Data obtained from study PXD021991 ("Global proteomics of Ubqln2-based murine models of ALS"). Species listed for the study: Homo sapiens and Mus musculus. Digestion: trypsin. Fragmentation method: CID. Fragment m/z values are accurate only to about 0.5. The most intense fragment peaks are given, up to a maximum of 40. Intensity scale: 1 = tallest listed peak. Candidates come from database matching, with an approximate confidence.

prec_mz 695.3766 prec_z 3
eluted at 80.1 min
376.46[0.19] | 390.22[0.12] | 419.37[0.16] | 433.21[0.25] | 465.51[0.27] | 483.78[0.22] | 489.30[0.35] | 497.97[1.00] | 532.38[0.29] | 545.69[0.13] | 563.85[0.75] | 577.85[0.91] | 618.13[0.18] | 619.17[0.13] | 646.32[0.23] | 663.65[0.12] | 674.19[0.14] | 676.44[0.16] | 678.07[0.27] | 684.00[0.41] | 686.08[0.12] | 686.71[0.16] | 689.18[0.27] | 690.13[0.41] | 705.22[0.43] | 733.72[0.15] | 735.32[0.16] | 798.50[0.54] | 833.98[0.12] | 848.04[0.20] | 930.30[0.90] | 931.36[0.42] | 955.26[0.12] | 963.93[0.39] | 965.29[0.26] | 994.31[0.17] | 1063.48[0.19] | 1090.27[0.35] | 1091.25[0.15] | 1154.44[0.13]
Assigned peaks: y4 = 390.22, y5 = 489.30, y6 = 618.13, y7 = 705.22, y9 = 930.30, y9++ = 465.51, y10 = 1090.27, y10++ = 545.69, b6++ = 433.21, b7 = 994.31, b7++ = 497.97, b8 = 1154.44, b8++ = 577.85, b10++ = 690.13, b11++ = 733.72, b12++ = 798.50, b13++ = 848.04, b16++ = 955.26, b5-NH3 = 735.32, y9 isotope = 931.36, y10 isotope = 1091.25
Matches:
1) [+229.1629]-RPVLGLEC[+57.0215]PQSEVSGAR (confidence 99%)
PTMs: a TMT 6/10/11-plex tag on the N-terminus and carbamidomethylation on C8
Monoisotopic mass: 2083.1047 Da
Backbone bonds with an ion: 8 of 16
Neutral mass: 2083.108 Da
Residues the ladder does not order: R1-L6, P9-Q10, S14-A16